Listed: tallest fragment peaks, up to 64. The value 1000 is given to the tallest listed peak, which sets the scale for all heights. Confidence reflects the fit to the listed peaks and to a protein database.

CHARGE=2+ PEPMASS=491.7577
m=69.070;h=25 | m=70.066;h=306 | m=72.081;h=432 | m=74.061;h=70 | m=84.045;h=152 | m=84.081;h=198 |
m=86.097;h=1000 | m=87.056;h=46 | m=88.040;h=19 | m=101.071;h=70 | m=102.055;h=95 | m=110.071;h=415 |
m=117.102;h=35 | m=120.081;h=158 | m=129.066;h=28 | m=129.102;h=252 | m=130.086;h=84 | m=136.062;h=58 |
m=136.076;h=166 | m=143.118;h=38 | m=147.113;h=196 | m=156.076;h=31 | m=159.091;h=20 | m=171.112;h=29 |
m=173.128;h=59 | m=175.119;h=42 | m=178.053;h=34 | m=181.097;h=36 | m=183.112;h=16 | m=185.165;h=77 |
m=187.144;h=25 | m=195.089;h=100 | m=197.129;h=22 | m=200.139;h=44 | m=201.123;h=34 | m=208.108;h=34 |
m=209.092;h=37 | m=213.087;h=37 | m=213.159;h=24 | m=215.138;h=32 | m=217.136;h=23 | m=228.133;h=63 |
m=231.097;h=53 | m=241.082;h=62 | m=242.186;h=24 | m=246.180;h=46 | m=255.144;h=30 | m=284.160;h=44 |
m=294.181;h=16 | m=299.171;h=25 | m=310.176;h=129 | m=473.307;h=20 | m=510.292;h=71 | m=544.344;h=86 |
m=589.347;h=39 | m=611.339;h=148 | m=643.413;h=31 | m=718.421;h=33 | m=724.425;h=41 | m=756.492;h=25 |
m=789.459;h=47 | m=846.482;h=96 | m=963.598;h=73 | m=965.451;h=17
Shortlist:
1) EEITSIYK [0.99]
Modifications: none
Monoisotopic mass: 981.5019 Da
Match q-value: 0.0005
Protein match: GPI inositol-deacylase (Pgap1, Q3UUQ7)
Species: Mus musculus
Observed mass: 981.501 Da
Stretches of unproven order: S5-I6
Peak identities: immonium L/I 86.097 | y1-H2O 129.102 | immonium K-NH3 84.081 | y1 147.113 | immonium Y 136.076 | immonium E-H2O 84.045 | y5 611.339 | y2 310.176 | a1 102.055 | y1-NH3 130.086 | y4 510.292 | immonium T 74.061 | b2-H2O 241.082 | a2 231.097 | y6 724.425

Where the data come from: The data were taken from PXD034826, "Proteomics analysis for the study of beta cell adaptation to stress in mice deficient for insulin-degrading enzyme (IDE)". This one is from Mus musculus. Recorded for this sample: strain: NOD; material: pancreatic islets. Proteins were cut into peptides with trypsin. Analysis was carried out on timsTOF. Peaks come from MaxQuant's processed lists, in which most multiply charged fragments are given as 1+.